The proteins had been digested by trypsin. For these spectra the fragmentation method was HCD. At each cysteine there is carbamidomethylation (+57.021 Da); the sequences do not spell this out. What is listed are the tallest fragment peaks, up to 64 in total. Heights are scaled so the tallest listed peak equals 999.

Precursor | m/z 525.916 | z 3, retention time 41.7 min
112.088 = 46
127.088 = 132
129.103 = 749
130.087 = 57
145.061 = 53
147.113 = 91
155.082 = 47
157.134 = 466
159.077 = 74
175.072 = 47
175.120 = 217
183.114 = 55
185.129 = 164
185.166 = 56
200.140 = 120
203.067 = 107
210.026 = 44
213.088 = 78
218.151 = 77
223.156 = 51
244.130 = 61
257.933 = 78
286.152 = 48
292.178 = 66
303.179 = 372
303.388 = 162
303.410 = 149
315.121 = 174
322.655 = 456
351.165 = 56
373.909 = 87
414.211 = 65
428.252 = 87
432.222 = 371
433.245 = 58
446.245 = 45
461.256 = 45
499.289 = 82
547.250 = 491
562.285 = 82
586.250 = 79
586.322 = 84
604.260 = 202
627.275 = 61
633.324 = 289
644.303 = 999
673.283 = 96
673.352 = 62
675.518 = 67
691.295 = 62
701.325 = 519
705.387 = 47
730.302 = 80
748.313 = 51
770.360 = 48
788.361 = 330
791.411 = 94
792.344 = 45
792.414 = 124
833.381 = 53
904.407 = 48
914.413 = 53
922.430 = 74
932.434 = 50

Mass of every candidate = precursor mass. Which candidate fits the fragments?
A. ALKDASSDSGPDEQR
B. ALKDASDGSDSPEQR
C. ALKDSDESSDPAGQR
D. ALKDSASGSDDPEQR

A fits best.

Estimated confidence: very strong
Peak identities:
imm R-NH3 112.088
internal GP-CO 127.088
internal SG 145.061
internal GP 155.082
a2 157.134
internal AS 159.077
internal SS 175.072
y1 175.120
b2 185.129
internal SD 203.067
internal PD 213.088
internal KD 244.130
y2-NH3 286.152
y2 303.179
y5++ 322.655
y6++ 351.165
y3-H2O 414.211
b4 428.252
y3 432.222
b5 499.289
y4 547.250
b6 586.322
y5-NH3 627.275
y5 644.303
b7 673.352
y6 701.325
y7 788.361
b10 932.434